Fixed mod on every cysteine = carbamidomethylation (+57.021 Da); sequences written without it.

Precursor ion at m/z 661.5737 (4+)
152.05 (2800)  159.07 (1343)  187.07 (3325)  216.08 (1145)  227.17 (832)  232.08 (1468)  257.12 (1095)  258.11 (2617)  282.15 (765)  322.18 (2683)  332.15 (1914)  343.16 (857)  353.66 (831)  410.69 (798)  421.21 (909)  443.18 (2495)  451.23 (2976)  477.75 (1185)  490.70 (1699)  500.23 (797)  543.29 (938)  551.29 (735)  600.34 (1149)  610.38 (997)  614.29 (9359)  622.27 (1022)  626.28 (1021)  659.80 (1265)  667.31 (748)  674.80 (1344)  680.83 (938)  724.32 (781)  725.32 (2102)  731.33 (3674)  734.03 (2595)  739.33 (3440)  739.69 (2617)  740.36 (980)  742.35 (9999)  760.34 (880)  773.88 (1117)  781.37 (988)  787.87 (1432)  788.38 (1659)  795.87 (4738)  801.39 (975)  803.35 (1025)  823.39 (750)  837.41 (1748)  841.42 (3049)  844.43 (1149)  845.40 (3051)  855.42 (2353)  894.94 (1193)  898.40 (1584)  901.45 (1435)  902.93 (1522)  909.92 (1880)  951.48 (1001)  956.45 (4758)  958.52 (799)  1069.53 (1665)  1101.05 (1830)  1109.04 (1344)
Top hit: DAAGQPTTLVVAADEILDVQYEFR and a sodium ion in place of a proton (+21.982 Da), position not fixed by the fragments (90%)
Taxon: Pseudomonas phage
Neutral mass: 2642.266 Da
Peak annotations: 322.18 y2, 451.23 y3, 614.29 y4, 841.42 y6, 421.21 y6++, 956.45 y7, 1069.53 y8, 667.31 y10++, 760.34 y12++, 795.87 y13++, 845.40 y14++, 894.94 y15++, 951.48 y16++, 1101.05 y19++, 187.07 b2, 258.11 b3, 443.18 b5, 742.35 b8, 855.42 b9, 724.32 b8-H2O, 725.32 b8-NH3, 837.41 b9-H2O, 343.16 int(DVQ)

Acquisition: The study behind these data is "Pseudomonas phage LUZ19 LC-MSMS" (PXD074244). Material from Pseudomonas phage LUZ19 was analysed. The enzyme used for digestion was trypsin. Data acquired on impact II.